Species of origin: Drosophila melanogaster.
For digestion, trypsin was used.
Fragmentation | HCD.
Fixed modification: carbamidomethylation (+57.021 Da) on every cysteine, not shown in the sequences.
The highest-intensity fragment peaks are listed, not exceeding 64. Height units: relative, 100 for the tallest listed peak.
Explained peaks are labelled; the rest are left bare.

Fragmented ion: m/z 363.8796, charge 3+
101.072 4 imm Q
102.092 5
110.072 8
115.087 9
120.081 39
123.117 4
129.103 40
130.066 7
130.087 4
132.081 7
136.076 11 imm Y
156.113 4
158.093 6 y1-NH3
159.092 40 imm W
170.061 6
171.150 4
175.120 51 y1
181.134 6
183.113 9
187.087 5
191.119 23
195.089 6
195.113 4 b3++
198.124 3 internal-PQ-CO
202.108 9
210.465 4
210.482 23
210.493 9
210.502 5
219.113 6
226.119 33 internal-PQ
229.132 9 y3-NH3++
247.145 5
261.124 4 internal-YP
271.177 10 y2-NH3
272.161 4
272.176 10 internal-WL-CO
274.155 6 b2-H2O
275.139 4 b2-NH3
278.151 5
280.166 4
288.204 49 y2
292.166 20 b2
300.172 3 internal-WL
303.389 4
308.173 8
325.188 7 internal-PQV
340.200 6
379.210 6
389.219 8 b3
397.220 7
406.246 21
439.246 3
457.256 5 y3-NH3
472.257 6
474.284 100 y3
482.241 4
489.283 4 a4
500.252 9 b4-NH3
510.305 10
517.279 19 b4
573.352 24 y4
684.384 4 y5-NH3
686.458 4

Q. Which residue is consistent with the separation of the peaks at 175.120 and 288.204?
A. The separation is 113.084, consistent with leucine or isoleucine (L/I) at residue mass 113.084.

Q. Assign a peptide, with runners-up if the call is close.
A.
1) KYPQVWLR (near certain)

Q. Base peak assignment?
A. m/z 474.284: y3, the last 3 residues (WLR), charge 1+.

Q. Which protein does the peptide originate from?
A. EG:BACR7A4.9 protein (EG:BACR7A4.9, Q9NF72), residues 139 to 146; number of other genes with the same peptide: 2.